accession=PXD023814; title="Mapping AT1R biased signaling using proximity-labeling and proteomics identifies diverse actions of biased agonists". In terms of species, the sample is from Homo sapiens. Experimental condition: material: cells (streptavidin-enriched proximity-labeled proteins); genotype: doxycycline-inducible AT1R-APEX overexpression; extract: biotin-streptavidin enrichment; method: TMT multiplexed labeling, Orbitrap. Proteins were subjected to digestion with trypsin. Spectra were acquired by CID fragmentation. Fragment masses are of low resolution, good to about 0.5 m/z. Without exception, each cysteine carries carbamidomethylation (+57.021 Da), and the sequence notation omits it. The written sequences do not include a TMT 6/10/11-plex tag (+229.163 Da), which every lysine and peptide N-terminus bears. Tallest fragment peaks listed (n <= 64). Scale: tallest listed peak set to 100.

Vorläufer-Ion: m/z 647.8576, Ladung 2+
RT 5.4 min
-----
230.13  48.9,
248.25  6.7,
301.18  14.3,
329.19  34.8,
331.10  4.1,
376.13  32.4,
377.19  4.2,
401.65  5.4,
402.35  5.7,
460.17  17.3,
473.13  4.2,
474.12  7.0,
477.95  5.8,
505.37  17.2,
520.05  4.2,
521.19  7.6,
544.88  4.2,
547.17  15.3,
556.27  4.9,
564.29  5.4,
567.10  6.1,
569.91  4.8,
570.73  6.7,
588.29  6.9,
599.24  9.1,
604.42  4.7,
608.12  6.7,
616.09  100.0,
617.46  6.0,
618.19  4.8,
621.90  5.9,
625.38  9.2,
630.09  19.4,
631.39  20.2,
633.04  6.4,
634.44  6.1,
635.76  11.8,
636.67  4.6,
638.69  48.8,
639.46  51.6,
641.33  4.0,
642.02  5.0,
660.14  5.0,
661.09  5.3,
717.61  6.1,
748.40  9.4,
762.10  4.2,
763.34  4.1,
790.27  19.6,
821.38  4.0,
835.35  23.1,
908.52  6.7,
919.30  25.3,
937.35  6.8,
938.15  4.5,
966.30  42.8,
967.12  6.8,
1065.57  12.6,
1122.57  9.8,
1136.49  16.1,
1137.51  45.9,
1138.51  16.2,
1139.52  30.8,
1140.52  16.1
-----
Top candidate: VMSNEEK
Probability correct: 0.99
PTMs: only the fixed ones
Molecular formula: C49[13C]8H97N11[15N]2O18S
Monoisotopic mass: 1293.7004 Da
Error: +0.2 ppm
Cleavages seen: 5 of 6
Protein: Serine/threonine-protein kinase TAO1 (TAOK1, Q7L7X3)
Taxon: Homo sapiens
Residues whose order the peaks leave open: N4-E5
Matched peaks: a1 301.18 | b1 329.19 | y1 376.13 | y1 M+1 377.19 | b2 460.17 | y2 505.37 | b3 547.17 | precursor-H2O²⁺ 638.69 | y4 748.40 | b5 790.27 | y5 835.35 | b6 919.30 | y6 966.30 | y6 M+1 967.12